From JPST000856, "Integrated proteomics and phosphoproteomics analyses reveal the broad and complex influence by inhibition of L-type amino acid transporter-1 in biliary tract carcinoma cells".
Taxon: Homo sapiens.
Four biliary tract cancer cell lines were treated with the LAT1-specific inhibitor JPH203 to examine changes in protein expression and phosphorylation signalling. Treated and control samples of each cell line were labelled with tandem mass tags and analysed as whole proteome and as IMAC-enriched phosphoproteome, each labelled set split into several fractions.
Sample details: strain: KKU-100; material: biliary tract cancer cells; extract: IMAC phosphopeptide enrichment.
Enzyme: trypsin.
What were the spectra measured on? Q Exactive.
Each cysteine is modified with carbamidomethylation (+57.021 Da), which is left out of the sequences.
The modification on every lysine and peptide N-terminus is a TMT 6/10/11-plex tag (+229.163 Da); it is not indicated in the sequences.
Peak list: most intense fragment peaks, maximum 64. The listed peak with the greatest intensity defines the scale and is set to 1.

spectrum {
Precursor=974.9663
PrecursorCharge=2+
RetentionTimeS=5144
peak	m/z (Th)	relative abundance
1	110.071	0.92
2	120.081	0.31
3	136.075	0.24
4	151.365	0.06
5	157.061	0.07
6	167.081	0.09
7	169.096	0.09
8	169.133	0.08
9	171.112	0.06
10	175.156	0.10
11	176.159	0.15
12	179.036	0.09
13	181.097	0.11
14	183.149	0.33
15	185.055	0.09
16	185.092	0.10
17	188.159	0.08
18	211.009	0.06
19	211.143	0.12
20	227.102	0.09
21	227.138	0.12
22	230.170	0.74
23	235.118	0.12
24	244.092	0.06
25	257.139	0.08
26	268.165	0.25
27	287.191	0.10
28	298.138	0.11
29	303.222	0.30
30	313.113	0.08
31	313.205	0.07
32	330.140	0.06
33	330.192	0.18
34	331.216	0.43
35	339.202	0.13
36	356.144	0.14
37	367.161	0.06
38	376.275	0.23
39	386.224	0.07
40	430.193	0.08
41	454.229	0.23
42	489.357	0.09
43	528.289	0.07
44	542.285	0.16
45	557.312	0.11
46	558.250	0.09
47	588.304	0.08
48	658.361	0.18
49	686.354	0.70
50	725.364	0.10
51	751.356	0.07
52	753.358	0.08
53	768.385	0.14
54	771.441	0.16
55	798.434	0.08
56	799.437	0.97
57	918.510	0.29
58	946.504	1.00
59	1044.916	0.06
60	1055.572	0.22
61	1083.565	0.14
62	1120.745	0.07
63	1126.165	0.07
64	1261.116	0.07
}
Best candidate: TPEELFHPLGADS[+79.9663]QV
Confidence: firm
Mass error: -0.1 ppm | Bonds covered: 6 of 14 | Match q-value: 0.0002 | Protein match: Solute carrier family 2, facilitated glucose transporter member 1 (SLC2A1, P11166) | Residues: 478-492 | Species: Homo sapiens | Order not shown by the fragments: P2-E3, P8-V15
Annotation:
mz,ion
331.22,b1 +T
557.31,b3 +PE
686.35,b4 +E
799.44,b5 +L
946.50,b6 +F
1083.57,b7 +H
542.29,b7++
430.19,y4-H3PO4
558.25,y6-H3PO4
768.39,y8-H3PO4
303.22,a1
658.36,a4
771.44,a5
918.51,a6
1055.57,a7
171.11,int LG
183.15,int PL-CO
211.14,int PL
227.10,int PE
235.12,int HP
244.09,int GAD
268.17,int PLG
339.20,int PLGA
356.14,int PEE
454.23,int PLGAD
753.36,int PEELFH
110.07,imm(H)
120.08,imm(F)
230.17,cleaved tag